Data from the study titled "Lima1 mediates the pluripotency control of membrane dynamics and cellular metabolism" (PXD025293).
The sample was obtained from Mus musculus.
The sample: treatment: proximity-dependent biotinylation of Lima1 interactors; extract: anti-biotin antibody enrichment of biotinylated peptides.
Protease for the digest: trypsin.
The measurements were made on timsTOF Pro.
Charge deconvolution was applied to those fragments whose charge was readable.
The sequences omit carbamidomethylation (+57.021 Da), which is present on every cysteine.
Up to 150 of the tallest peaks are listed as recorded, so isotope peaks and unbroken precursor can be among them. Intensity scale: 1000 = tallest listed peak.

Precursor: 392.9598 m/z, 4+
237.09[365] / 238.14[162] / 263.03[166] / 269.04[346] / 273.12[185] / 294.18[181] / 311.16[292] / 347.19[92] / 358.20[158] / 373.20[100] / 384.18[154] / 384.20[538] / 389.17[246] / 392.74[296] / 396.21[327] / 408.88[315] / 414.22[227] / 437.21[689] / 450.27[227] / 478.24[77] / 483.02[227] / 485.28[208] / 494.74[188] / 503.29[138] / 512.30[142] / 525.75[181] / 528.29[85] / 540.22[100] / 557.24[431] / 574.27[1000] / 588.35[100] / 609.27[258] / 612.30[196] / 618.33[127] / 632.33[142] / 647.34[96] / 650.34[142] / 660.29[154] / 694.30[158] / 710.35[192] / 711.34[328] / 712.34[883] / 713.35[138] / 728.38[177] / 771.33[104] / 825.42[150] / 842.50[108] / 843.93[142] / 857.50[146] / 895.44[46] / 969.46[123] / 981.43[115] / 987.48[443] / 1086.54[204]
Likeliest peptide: VFVHVYIHHFDR (confidence 99%)
Mods: none; Mass error: +3.4 ppm; Matched intensity: 35%; Cleavages seen: 7 of 11; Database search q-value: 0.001; Order not shown by the fragments: V1-V3, F10-R12
Peak assignments: y2-NH3 at 273.12 | b6^2 at 373.20 | internal FVH at 384.20 | y3 at 437.21 | y4-NH3 at 557.24 | y4 at 574.27 | y9^2 at 612.30 | y5-NH3 at 694.30 | y5 at 711.34 | y7-H2O at 969.46 | y7 at 987.48 | y8 at 1086.54